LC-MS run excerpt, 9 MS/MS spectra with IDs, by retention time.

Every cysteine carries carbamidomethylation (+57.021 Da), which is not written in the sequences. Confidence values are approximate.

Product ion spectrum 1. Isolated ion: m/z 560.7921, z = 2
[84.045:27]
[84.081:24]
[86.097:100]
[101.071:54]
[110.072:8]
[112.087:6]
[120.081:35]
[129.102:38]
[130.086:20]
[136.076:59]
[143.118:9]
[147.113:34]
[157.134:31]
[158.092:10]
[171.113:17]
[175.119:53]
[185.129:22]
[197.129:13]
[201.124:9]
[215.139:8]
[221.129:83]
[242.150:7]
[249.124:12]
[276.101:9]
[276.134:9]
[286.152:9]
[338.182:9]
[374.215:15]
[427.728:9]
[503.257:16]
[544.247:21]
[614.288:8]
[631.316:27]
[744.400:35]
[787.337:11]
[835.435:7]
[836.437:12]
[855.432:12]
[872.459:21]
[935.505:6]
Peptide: TFQLQEAQR [0.99]
Monoisotopic mass: 1119.5673 Da
Error: +2.1 ppm
Peaks accounted for: [(175.12, "y1"), (374.22, "y3"), (503.26, "y4"), (631.32, "y5"), (744.40, "y6"), (872.46, "y7"), (249.12, "b2"), (158.09, "y1-NH3"), (286.15, "y2-NH3"), (614.29, "y5-NH3"), (855.43, "y7-NH3"), (427.73, "y7-H2O 2+"), (221.13, "a2"), (242.15, "int(QL)"), (276.13, "int(FQ)"), (84.05, "imm. E-H2O"), (86.10, "imm. L/I"), (101.07, "imm. Q"), (112.09, "imm. R-NH3"), (120.08, "imm. F")]

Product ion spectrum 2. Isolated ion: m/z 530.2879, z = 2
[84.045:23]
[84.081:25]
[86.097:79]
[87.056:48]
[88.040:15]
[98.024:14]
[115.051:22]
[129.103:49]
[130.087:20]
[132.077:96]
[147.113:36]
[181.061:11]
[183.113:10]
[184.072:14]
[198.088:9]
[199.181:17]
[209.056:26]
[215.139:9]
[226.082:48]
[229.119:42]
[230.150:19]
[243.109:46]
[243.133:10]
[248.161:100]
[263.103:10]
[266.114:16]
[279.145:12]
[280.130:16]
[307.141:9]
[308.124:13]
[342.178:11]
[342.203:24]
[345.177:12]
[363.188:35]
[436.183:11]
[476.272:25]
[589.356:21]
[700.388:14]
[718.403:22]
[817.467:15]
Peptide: NQVELLDTK [0.99]
Monoisotopic mass: 1058.5608 Da
Error: +0.4 ppm
Peaks accounted for: [(147.11, "y1"), (248.16, "y2"), (363.19, "y3"), (476.27, "y4"), (589.36, "y5"), (718.40, "y6"), (817.47, "y7"), (243.11, "b2"), (342.18, "b3"), (129.10, "y1-H2O"), (130.09, "y1-NH3"), (230.15, "y2-H2O"), (345.18, "y3-H2O"), (700.39, "y6-H2O"), (226.08, "b2-NH3"), (87.06, "a1"), (215.14, "int(EL-CO)"), (229.12, "int(VE)"), (243.13, "int(EL)"), (342.20, "int(VEL)"), (84.05, "imm. E-H2O"), (84.08, "imm. K-NH3"), (86.10, "imm. L/I"), (88.04, "imm. D")]

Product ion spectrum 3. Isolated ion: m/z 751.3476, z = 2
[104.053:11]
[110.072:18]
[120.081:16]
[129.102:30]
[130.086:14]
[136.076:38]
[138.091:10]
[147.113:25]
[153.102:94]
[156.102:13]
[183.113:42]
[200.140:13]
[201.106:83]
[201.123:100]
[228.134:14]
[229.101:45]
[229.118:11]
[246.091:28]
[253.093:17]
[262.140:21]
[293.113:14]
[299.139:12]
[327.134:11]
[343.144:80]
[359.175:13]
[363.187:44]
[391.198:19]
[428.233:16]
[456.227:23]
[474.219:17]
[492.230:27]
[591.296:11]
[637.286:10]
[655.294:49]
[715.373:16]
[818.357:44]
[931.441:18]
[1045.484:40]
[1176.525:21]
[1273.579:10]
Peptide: EVPMNLYYETDK [0.99]
Monoisotopic mass: 1500.6806 Da
Error: +0.0 ppm
Peaks accounted for: [(147.11, "y1"), (262.14, "y2"), (363.19, "y3"), (492.23, "y4"), (655.29, "y5"), (818.36, "y6"), (931.44, "y7"), (1045.48, "y8"), (1176.53, "y9"), (1273.58, "y10"), (637.29, "y10 2+"), (229.12, "b2"), (129.10, "y1-H2O"), (130.09, "y1-NH3"), (474.22, "y4-H2O"), (201.12, "a2"), (200.14, "int(NL-CO)"), (201.11, "int(PM-CO)"), (228.13, "int(NL)"), (229.10, "int(PM)"), (246.09, "int(MN)"), (293.11, "int(YE)"), (299.14, "int(YY-CO)"), (327.13, "int(YY)"), (343.14, "int(PMN)"), (359.18, "int(MNL)"), (391.20, "int(NLY)"), (456.23, "int(PMNL)"), (104.05, "imm. M"), (136.08, "imm. Y")]

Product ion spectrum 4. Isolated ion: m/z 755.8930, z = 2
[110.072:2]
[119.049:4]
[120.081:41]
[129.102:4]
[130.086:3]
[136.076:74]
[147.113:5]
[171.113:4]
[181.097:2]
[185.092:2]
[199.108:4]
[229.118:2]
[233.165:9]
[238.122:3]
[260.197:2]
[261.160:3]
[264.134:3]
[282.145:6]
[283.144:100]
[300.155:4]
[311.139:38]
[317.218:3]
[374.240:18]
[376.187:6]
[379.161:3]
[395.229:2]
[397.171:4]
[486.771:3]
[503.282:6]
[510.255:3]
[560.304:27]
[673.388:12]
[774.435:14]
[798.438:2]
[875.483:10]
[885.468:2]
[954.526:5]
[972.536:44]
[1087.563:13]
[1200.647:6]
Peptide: YFIDPTTLGEGGLK [0.99]
Monoisotopic mass: 1509.7715 Da
Error: -0.0 ppm
Peaks accounted for: [(147.11, "y1"), (260.20, "y2"), (317.22, "y3"), (374.24, "y4"), (503.28, "y5"), (560.30, "y6"), (673.39, "y7"), (774.44, "y8"), (875.48, "y9"), (972.54, "y10"), (486.77, "y10 2+"), (1087.56, "y11"), (1200.65, "y12"), (311.14, "b2"), (129.10, "y1-H2O"), (130.09, "y1-NH3"), (954.53, "y10-H2O"), (283.14, "a2"), (171.11, "int(LG)"), (181.10, "int(PT-H2O)"), (199.11, "int(PT)"), (229.12, "int(ID)"), (233.17, "int(FI-CO)"), (261.16, "int(FI)"), (282.15, "int(PTT-H2O)"), (300.16, "int(PTT)"), (376.19, "int(FID)"), (120.08, "imm. F"), (136.08, "imm. Y")]

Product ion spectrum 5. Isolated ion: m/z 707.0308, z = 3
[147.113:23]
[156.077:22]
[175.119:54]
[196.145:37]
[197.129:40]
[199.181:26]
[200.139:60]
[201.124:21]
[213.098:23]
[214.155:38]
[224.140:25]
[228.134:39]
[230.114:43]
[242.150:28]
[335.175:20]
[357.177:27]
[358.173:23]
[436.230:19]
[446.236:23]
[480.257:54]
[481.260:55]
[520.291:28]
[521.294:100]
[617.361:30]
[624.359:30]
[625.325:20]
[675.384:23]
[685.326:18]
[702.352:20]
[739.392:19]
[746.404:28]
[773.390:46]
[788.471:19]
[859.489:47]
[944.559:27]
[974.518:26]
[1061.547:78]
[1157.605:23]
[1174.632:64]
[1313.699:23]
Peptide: TGGSGLGLYIANELAQQNNAK [0.90]
Monoisotopic mass: 2118.0705 Da
Error: +0.0 ppm
Peaks accounted for: [(147.11, "y1"), (446.24, "y4"), (702.35, "y6"), (773.39, "y7"), (200.14, "y2-H2O"), (201.12, "y2-NH3"), (685.33, "y6-NH3"), (625.33, "b8-H2O")]
Further peaks fit a co-eluting peptide: TQQIGVIGLAVMGK [z=2] - b2 230.11, y3 335.18, b3 358.17, y7 675.38, y8 788.47, y10 944.56

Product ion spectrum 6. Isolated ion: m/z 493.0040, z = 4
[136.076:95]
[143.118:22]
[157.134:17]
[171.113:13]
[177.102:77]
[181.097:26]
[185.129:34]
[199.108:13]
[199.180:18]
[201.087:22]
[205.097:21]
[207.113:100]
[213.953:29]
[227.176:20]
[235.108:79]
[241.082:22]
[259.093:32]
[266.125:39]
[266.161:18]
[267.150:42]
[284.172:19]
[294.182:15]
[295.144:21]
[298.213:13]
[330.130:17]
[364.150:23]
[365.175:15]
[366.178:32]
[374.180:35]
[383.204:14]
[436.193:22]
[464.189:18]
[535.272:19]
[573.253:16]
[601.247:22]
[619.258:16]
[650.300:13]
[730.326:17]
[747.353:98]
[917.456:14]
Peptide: GFFFEPTLIAVPDNHHK [0.90]
Monoisotopic mass: 1967.9894 Da
Error: -1.3 ppm
Peaks accounted for: [(284.17, "y2"), (535.27, "y4"), (650.30, "y5"), (747.35, "y6"), (374.18, "y6 2+"), (917.46, "y8"), (205.10, "b2"), (266.16, "y2-H2O"), (730.33, "y6-NH3"), (365.18, "y6-H2O 2+"), (177.10, "a2"), (298.21, "int(LIA)"), (464.19, "int(PDNH)"), (601.25, "int(PDNHH)")]

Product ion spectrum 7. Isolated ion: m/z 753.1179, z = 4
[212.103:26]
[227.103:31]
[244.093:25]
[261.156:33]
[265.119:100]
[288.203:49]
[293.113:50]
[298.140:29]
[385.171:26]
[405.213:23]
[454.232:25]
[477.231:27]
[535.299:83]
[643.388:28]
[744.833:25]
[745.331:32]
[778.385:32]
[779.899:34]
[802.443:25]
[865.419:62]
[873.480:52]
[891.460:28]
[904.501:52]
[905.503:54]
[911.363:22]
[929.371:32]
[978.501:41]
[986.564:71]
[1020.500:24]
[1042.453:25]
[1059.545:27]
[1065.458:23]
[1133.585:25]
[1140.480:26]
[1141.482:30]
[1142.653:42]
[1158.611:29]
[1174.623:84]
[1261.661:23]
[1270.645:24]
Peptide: YEAEQDVHNAAEIVGIHLEGPFISENK [0.90]
Monoisotopic mass: 3008.4516 Da
Error: -3.0 ppm
Peaks accounted for: [(261.16, "y2"), (477.23, "y4"), (891.46, "y8"), (1020.50, "y9"), (1133.59, "y10"), (1270.65, "y11"), (293.11, "b2"), (265.12, "a2")]

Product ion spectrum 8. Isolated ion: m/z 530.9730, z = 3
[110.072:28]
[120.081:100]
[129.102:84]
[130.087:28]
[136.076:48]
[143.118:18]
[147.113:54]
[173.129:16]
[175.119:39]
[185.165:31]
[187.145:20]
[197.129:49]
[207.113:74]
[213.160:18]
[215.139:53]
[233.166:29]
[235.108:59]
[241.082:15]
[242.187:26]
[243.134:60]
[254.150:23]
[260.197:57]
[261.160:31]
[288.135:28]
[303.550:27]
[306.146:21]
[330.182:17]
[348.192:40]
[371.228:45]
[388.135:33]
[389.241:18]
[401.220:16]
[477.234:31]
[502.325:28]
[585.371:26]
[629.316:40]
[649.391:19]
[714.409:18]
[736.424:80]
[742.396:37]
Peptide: LKEEEIISFLELK [0.99]
Monoisotopic mass: 1589.8916 Da
Error: +3.5 ppm
Peaks accounted for: [(147.11, "y1"), (260.20, "y2"), (389.24, "y3"), (502.33, "y4"), (649.39, "y5"), (736.42, "y6"), (242.19, "b2"), (371.23, "b3"), (629.32, "b5"), (742.40, "b6"), (129.10, "y1-H2O"), (130.09, "y1-NH3"), (714.41, "a6"), (330.18, "int(ISF-H2O)"), (348.19, "int(ISF)"), (388.14, "int(EEE)"), (477.23, "int(SFLE)"), (120.08, "imm. F")]

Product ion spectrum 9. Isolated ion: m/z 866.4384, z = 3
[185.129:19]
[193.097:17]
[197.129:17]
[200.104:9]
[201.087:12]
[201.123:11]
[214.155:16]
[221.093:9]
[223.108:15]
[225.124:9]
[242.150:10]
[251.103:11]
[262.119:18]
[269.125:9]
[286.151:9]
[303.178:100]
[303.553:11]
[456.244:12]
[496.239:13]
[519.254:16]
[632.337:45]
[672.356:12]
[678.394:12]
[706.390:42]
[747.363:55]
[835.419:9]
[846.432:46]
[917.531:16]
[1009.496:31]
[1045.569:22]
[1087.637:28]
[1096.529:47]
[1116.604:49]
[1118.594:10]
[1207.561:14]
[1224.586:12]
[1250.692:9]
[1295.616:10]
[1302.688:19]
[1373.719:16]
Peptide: ALAEALHPIEAWAQSYVDLTDQR [0.99]
Monoisotopic mass: 2596.2922 Da
Error: +0.5 ppm
Peaks accounted for: [(303.18, "y2"), (519.25, "y4"), (632.34, "y5"), (747.36, "y6"), (846.43, "y7"), (1009.50, "y8"), (1096.53, "y9"), (1224.59, "y10"), (1295.62, "y11"), (185.13, "b2"), (456.24, "b5"), (706.39, "b7"), (1045.57, "b10"), (1116.60, "b11"), (1302.69, "b12"), (1373.72, "b13"), (286.15, "y2-NH3"), (1207.56, "y10-NH3"), (678.39, "a7"), (200.10, "int(AQ)"), (201.09, "int(AE)"), (223.11, "int(SY-CO)"), (251.10, "int(SY)")]

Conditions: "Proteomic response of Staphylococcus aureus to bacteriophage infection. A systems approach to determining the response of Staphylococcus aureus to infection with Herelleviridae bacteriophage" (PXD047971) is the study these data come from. Species: Staphylococcus aureus. The study asks how a phage-resistant clinical Staphylococcus aureus strain of sequence type 239 responds to infection with a Herelleviridae phage. Exponential cultures were either infected with phage vB_SauM-515A1 at MOI 10 or left uninfected for 30 min, in three biological replicates, and analysed by proteomics alongside transcriptomics. Experimental condition: strain: SA191REV (sequence type 239); material: cells; medium: LB. Enzymatic digestion was performed using trypsin. For these measurements the instrument was Q Exactive HF.